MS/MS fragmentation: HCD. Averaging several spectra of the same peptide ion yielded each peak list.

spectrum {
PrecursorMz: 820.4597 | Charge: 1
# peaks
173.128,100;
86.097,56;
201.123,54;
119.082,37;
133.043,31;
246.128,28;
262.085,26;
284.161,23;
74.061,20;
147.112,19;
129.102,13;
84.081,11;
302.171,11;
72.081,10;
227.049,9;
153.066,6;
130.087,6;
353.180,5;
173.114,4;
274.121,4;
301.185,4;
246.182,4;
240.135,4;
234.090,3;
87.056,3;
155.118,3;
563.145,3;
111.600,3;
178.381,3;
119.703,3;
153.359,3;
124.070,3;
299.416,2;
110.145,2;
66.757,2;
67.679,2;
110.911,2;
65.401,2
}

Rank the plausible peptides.
  SLTC[Carbamidomethyl]LVK 99%

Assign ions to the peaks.
ion	m/z
immonium V	72.081
immonium T	74.061
immonium K-NH3	84.081
immonium L/I	86.097
y1-H2O	129.102
immonium C(cam)	133.043
y1	147.112
a2	173.128
b2	201.123
internal-TC[Carbamidomethyl]-CO	234.090
internal-C[Carbamidomethyl]L-CO	246.128
y2	246.182
internal-TC[Carbamidomethyl]	262.085
internal-C[Carbamidomethyl]L	274.121
b3	302.171

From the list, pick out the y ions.
y1 and y2.

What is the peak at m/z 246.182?
m/z 246.182 is y2: the last 2 residues (VK), charge 1+.